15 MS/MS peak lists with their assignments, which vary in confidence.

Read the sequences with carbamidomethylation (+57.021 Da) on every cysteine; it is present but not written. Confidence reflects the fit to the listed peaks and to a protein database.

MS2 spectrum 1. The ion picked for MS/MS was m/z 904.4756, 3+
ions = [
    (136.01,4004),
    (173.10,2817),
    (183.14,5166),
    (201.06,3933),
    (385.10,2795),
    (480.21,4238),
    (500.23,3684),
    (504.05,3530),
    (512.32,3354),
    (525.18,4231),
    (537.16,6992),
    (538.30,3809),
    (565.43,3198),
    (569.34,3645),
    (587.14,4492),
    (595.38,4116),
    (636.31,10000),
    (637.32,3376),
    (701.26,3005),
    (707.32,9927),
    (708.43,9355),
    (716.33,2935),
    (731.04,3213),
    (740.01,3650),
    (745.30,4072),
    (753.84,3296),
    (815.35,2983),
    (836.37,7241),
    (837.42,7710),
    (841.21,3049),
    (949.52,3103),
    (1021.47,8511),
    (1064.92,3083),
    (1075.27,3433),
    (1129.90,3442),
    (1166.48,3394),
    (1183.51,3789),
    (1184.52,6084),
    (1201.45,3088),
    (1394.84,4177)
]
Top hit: SLIWTLNM(ox)ELTPIYAIEAVGSFAR
Assignment confidence: fairly high, 90%
Ions assigned: y4 = 480.21 | y5 = 537.16 | y6 = 636.31 | y7 = 707.32 | y8 = 836.37 | y9 = 949.52 | y11 = 1183.51 | b2 = 201.06 | b4 = 500.23 | b14-H2O 2+ = 837.42 | a2 = 173.10 | imm(Y) = 136.01 | y6 13C = 637.32

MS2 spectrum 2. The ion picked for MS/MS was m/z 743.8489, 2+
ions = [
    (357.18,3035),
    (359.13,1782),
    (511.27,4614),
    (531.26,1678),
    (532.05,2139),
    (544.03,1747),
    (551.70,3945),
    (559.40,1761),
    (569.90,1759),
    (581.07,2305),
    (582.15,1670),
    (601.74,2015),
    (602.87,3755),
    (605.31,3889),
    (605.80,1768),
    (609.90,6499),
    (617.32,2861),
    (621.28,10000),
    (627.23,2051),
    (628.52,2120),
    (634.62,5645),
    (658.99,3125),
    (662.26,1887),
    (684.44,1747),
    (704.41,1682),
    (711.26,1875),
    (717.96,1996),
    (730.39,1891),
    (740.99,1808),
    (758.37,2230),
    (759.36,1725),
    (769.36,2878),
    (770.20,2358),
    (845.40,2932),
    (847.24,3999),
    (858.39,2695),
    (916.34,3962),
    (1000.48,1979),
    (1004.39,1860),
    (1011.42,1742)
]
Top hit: LNNQTFSSEQYR
Assignment confidence: low, 60%
Ions assigned: y6 = 769.36 | y7 = 916.34 | y8-NH3 = 1000.48 | b9-NH3 = 1004.39

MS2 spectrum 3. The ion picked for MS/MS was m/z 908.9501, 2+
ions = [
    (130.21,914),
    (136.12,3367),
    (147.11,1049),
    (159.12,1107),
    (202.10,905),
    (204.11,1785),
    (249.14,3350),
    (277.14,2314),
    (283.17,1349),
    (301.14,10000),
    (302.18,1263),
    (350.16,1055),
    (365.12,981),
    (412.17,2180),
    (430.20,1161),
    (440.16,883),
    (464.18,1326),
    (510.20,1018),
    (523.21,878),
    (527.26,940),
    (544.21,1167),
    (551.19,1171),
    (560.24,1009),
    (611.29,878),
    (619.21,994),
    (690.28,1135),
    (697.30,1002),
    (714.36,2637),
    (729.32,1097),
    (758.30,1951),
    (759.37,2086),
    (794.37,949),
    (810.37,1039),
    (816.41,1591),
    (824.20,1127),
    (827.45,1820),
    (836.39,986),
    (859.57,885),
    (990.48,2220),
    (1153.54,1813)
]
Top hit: IYSNWYYLGNLEPGK
Assignment confidence: high, 99%
Ions assigned: y1 = 147.11 | y2 = 204.11 | y3 = 301.14 | y4 = 430.20 | y7 = 714.36 | y9 = 990.48 | y10 = 1153.54 | b2 = 277.14 | y3-H2O = 283.17 | y4-H2O = 412.17 | y7-NH3 = 697.30 | b6-NH3 = 810.37 | a2 = 249.14 | y8 or b6 = 827.45 | imm(Y) = 136.12 | imm(W) = 159.12

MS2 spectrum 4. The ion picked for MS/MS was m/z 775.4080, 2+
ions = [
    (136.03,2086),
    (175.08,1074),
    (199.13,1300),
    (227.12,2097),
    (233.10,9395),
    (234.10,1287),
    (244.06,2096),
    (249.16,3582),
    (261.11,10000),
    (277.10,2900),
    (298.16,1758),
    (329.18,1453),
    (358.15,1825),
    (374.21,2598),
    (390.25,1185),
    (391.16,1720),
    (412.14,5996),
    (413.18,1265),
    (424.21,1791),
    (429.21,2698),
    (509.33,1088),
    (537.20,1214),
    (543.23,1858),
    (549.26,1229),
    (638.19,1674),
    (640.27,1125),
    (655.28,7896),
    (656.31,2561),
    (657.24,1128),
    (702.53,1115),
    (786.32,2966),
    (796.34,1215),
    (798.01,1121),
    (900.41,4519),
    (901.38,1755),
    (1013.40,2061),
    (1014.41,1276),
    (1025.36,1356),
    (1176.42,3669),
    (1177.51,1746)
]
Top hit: FLIYINMPEANPK
Assignment confidence: high, 99%
Ions assigned: y2 = 244.06 | y3 = 358.15 | y4 = 429.21 | y6 = 655.28 | y7 = 786.32 | y8 = 900.41 | y9 = 1013.40 | y10 = 1176.42 | b2 = 261.11 | b3 = 374.21 | b4 = 537.20 | y2-NH3 = 227.12 | y4-NH3 = 412.14 | y6-NH3 = 638.19 | a2 = 233.10 | a4 = 509.33 | imm(Y) = 136.03 | y4-NH3 13C = 413.18 | y6 13C = 656.31 | y8 13C = 901.38 | y9 13C = 1014.41 | y10 13C = 1177.51

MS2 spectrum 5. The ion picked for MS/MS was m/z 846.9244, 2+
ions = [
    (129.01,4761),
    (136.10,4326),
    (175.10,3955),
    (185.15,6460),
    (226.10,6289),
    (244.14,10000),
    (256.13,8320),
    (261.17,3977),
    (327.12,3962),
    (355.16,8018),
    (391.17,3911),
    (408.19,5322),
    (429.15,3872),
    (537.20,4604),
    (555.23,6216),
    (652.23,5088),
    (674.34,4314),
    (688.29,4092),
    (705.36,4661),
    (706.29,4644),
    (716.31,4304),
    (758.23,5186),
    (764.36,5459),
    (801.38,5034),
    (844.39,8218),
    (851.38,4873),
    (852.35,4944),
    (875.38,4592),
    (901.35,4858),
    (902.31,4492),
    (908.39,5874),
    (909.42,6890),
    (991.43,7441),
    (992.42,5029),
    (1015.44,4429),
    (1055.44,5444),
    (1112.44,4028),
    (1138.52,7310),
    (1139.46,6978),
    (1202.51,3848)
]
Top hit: IPQEFWQGIGEFNK
Assignment confidence: fairly high, 90%
Ions assigned: y2 = 261.17 | y3 = 408.19 | y4 = 537.20 | y7 = 764.36 | b6 = 801.38 | y1-H2O = 129.01

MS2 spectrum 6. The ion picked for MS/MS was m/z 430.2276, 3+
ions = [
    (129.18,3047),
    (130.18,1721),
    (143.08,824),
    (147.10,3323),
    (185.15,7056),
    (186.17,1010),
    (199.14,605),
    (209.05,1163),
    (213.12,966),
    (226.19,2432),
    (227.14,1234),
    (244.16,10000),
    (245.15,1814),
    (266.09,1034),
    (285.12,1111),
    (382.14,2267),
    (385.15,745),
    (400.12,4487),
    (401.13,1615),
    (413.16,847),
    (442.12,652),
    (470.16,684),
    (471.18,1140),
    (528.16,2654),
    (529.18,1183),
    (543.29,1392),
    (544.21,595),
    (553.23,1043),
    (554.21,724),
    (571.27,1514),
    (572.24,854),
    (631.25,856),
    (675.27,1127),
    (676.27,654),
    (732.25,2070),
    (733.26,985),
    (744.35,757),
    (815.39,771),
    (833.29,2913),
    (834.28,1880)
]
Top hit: VITGFGAHFDPK
Assignment confidence: fairly high, 90%
Ions assigned: y1 = 147.10 | y2 = 244.16 | b2 = 213.12 | y1-H2O = 129.18 | y2-H2O = 226.19 | a2 = 185.15

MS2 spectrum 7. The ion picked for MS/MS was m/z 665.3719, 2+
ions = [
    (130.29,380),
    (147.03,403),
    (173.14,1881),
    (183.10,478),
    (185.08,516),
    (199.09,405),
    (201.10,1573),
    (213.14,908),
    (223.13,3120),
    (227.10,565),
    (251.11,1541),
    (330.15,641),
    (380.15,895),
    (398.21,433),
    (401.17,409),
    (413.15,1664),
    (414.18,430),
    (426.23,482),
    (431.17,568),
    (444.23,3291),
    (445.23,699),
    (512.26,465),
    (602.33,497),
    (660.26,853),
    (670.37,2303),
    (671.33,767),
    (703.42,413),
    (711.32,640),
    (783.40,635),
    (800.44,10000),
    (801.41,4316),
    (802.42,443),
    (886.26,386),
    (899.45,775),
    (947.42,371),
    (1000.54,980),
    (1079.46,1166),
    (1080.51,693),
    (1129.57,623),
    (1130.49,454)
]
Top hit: SLETVPTINSLR
Assignment confidence: high, 99%
Ions assigned: y5 = 602.33 | y6 = 703.42 | y7 = 800.44 | y8 = 899.45 | y9 = 1000.54 | y10 = 1129.57 | b2 = 201.10 | b3 = 330.15 | b4 = 431.17 | y7-NH3 = 783.40 | b2-H2O = 183.10 | b4-H2O = 413.15 | b5-H2O = 512.26 | b7-NH3 = 711.32 | a2 = 173.14 | y7 13C = 801.41 | y10 13C = 1130.49

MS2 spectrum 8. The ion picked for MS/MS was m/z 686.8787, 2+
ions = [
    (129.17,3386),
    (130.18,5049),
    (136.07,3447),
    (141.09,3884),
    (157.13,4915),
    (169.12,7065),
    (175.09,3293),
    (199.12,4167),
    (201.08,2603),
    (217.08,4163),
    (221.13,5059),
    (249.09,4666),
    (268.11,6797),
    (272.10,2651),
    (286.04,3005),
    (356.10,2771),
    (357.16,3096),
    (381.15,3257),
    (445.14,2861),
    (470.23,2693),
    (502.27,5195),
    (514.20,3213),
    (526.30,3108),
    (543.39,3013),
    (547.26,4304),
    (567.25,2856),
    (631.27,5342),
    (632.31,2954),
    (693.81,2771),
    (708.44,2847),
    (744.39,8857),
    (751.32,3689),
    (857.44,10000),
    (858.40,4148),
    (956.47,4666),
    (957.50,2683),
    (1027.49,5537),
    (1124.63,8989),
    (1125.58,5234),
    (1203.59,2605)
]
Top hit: M(ox)TPAVLIENLQK
Assignment confidence: high, 99%
Ions assigned: y4 = 502.27 | y5 = 631.27 | y6 = 744.39 | y7 = 857.44 | y8 = 956.47 | y9 = 1027.49 | y9 2+ = 514.20 | y10 = 1124.63 | b2 = 249.09 | a2 = 221.13 | y8-H2O 2+ or y8-NH3 2+ = 470.23 | y7 13C = 858.40 | y8 13C = 957.50 | y10 13C = 1125.58

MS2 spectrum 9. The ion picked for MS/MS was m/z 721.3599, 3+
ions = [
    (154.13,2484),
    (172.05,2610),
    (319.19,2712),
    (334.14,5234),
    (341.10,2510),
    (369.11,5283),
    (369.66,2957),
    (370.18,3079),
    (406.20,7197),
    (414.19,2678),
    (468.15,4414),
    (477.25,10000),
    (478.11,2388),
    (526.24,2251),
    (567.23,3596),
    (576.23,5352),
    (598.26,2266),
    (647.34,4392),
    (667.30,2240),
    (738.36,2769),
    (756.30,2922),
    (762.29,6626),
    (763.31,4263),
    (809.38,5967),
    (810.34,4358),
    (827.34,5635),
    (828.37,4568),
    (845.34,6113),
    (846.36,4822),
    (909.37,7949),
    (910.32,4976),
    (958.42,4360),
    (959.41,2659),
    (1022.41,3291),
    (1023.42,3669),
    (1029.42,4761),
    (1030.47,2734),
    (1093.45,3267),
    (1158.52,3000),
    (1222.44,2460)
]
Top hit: QADAVLSAALEAIM(ox)DAVASGDK
Assignment confidence: high, 99%
Ions assigned: y3 = 319.19 | y4 = 406.20 | y5 = 477.25 | y6 = 576.23 | y7 = 647.34 | y8 = 762.29 | y9 = 909.37 | y10 = 1022.41 | y11 = 1093.45 | y12 = 1222.44 | b6 = 598.26 | b8 = 756.30 | b9 = 827.34 | b9 2+ = 414.19 | b4-NH3 = 369.11 | b5-NH3 = 468.15 | b7-H2O = 667.30 | b8-H2O = 738.36 | b9-H2O = 809.38 | b11-H2O 2+ = 526.24 | a2 = 172.05 | y5 13C = 478.11 | y8 13C = 763.31 | y9 13C = 910.32

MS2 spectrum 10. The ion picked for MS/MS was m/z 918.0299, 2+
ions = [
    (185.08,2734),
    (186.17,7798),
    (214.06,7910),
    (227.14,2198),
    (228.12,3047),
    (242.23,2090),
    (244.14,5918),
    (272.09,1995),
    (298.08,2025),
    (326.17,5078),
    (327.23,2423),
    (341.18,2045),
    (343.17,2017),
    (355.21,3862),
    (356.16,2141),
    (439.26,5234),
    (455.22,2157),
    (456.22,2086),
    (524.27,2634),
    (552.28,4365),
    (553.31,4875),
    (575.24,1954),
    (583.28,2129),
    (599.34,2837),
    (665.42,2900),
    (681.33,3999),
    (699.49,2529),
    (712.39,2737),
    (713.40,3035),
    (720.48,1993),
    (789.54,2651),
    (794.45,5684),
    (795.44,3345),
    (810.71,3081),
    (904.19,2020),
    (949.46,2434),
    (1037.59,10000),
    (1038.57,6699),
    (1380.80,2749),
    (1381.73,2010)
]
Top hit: NVIQTEIPEVLLIEPK
Assignment confidence: fairly high, 90%
Ions assigned: y2 = 244.14 | y5 = 599.34 | y6 = 712.39 | y9 = 1037.59 | y12 = 1380.80 | b2 = 214.06 | b4 = 455.22 | y2-NH3 = 227.14 | y3-H2O = 355.21 | y7-NH3 = 794.45 | a2 = 186.17 | y7-NH3 13C = 795.44 | y9 13C = 1038.57 | y12 13C = 1381.73

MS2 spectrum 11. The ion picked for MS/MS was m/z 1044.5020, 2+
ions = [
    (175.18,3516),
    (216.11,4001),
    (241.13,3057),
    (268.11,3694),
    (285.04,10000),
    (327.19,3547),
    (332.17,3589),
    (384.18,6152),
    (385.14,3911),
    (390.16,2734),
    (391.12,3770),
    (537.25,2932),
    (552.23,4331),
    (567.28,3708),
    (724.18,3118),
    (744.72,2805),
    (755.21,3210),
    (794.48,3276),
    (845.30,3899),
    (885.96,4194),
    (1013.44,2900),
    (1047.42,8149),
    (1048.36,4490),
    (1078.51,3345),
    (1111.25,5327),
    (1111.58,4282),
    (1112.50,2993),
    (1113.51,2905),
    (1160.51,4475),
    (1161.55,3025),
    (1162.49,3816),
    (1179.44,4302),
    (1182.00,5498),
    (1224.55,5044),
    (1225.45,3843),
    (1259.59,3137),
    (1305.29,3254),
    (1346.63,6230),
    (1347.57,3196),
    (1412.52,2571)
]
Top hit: NTSVLYSVISDSM(ox)VADNTR
Assignment confidence: fairly high, 90%
Ions assigned: y1 = 175.18 | y3 = 390.16 | y10 = 1111.25 | y11 = 1224.55 | b2 = 216.11 | b11 = 1179.44 | b3-H2O = 285.04 | b4-H2O = 384.18 | y11 13C = 1225.45

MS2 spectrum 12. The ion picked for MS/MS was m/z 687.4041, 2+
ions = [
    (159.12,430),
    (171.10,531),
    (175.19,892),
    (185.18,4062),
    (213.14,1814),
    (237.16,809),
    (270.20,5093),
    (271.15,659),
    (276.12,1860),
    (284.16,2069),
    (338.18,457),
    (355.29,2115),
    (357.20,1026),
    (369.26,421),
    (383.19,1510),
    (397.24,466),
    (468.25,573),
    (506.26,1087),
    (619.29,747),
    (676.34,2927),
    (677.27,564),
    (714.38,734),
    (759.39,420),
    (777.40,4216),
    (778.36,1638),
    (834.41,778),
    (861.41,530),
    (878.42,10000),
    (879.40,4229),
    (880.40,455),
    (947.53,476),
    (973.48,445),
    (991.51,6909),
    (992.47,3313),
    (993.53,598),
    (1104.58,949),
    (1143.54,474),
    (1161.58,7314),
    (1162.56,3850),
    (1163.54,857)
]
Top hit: VIGLLTTGLTETR
Assignment confidence: high, 99%
Ions assigned: y1 = 175.19 | y2 = 276.12 | y4 = 506.26 | y5 = 619.29 | y6 = 676.34 | y7 = 777.40 | y8 = 878.42 | y9 = 991.51 | y10 = 1104.58 | y11 = 1161.58 | b2 = 213.14 | b3 = 270.20 | b4 = 383.19 | y7-H2O = 759.39 | y8-NH3 = 861.41 | y9-H2O = 973.48 | y11-H2O = 1143.54 | a2 = 185.18 | a4 = 355.29 | a5 = 468.25 | y6 13C = 677.27 | y7 13C = 778.36 | y8 13C = 879.40 | y9 13C = 992.47 | y11 13C = 1162.56

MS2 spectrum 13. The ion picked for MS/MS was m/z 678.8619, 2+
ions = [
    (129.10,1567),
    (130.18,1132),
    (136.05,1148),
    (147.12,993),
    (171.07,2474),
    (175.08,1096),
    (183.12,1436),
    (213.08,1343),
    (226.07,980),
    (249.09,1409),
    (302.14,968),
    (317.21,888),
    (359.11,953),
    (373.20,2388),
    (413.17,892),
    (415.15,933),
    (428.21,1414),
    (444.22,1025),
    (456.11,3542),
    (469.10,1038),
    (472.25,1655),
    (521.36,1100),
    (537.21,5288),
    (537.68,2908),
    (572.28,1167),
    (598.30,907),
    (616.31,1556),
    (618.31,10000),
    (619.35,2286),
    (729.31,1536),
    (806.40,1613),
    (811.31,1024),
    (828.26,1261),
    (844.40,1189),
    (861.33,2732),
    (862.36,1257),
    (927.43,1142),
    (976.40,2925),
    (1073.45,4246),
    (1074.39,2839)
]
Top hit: LGLPDNEPGFAVK
Assignment confidence: high, 99%
Ions assigned: y1 = 147.12 | y3 = 317.21 | y5 = 521.36 | y6 = 618.31 | y8 = 861.33 | y9 = 976.40 | y10 = 1073.45 | y10 2+ = 537.21 | b2 = 171.07 | y1-H2O = 129.10 | y7-H2O = 729.31 | y8-NH3 = 844.40 | y6 13C = 619.35 | y8 13C = 862.36 | y10 13C = 1074.39

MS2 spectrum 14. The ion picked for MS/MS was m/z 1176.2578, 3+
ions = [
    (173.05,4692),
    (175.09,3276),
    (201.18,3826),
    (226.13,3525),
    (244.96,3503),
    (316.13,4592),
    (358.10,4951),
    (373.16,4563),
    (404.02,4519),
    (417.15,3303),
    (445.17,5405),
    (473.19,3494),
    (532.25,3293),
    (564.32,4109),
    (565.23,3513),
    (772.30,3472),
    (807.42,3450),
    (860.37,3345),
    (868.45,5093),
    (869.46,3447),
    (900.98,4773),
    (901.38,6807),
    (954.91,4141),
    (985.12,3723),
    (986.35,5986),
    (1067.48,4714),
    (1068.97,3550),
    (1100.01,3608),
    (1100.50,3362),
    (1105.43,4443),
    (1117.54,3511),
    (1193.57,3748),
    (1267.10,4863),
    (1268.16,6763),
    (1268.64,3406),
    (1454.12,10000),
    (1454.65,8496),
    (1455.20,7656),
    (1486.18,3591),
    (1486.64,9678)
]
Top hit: SLDELPQFWNVLIGDM(ox)SLVGTRPPTPDEVER
Assignment confidence: fairly high, 90%
Ions assigned: y1 = 175.09 | y4 = 532.25 | y18 2+ = 986.35 | y20 2+ = 1100.01 | b2 = 201.18 | b3 = 316.13 | b4 = 445.17 | a2 = 173.05

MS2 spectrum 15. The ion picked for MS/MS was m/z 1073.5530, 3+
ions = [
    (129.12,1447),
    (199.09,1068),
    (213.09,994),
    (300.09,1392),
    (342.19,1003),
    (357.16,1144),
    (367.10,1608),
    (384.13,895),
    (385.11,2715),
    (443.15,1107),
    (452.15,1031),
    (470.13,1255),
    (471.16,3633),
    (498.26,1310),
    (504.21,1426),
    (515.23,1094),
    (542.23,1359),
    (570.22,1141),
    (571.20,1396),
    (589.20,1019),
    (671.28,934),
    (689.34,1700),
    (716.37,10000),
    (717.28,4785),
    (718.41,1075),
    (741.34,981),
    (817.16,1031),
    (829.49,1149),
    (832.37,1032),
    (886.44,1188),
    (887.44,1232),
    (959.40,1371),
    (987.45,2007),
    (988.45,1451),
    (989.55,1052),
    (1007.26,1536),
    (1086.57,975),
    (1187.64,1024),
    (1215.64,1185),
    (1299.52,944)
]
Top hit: QGSEIYNGQILIKPDFTVEVTGIPDEEVK
Assignment confidence: fairly high, 90%
Ions assigned: y4 = 504.21 | y6 = 716.37 | y7 = 829.49 | y8 = 886.44 | y9 = 987.45 | y10 = 1086.57 | y11 = 1215.64 | b5 = 515.23 | y1-H2O = 129.12 | y3-H2O = 357.16 | b4-H2O = 384.13 | b4-NH3 = 385.11 | b5-NH3 = 498.26 | b8-NH3 = 832.37 | b9-H2O = 959.40 | y6 13C = 717.28 | y9 13C = 988.45

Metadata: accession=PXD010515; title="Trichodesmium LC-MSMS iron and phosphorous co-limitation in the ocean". Sample species: Trichodesmium erythraeum IMS101. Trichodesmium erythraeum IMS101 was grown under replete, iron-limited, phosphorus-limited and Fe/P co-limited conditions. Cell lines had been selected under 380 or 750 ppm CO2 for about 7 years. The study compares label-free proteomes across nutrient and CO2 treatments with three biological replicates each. Recorded for this sample: strain: IMS101. Proteins were proteolysed with trypsin. Measured on Orbitrap Fusion. Fragment tolerance: 0.5 m/z.